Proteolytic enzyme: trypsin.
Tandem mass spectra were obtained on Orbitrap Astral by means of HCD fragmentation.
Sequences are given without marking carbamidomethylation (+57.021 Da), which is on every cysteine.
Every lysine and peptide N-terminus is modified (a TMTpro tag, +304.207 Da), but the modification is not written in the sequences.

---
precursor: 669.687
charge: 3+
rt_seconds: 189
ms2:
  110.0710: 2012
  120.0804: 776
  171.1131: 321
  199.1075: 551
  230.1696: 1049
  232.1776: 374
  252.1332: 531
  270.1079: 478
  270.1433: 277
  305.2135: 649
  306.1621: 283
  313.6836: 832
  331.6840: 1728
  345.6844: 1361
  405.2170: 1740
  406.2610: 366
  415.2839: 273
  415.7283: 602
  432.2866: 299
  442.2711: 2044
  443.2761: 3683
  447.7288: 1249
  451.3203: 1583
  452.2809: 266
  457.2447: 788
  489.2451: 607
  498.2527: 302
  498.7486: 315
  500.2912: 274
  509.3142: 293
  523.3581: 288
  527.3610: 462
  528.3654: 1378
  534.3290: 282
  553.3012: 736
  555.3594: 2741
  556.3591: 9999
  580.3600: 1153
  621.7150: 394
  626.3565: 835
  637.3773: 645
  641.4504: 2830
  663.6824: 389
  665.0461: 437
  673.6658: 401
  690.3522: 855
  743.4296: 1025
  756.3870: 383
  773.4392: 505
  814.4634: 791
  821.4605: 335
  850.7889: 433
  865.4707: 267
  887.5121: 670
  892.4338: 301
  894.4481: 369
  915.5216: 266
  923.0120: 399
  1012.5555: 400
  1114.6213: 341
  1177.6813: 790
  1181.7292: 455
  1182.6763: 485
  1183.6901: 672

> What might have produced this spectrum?
TM[+15.9949]HFGTPTAYEK
Probability correct: 0.99
Next best: none in contention

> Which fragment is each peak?
H immonium = 110.07; F immonium = 120.08; int. PTA-H2O = 252.13; int. PTA = 270.14; whole tag = 305.21; b3 2+ = 345.68; b1 = 406.26; b5 2+ = 447.73; y1 = 451.32; b6-H2O 2+ = 489.25; b6 2+ = 498.25; b2 = 553.30; y2 = 580.36; b3-CH4SO = 626.36; p-H2O 3+ = 663.68; b3 = 690.35; y3 = 743.43; y4 = 814.46; b5 = 894.45; y5 = 915.52; y6 = 1012.56

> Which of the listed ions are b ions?
b1, b2, b3, b5 and b6.

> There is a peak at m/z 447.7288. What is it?
You are looking at b5 2+ at m/z 447.7288, which corresponds to the first 5 residues (TMHFG), charge 2+.

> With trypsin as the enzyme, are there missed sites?
No site was missed.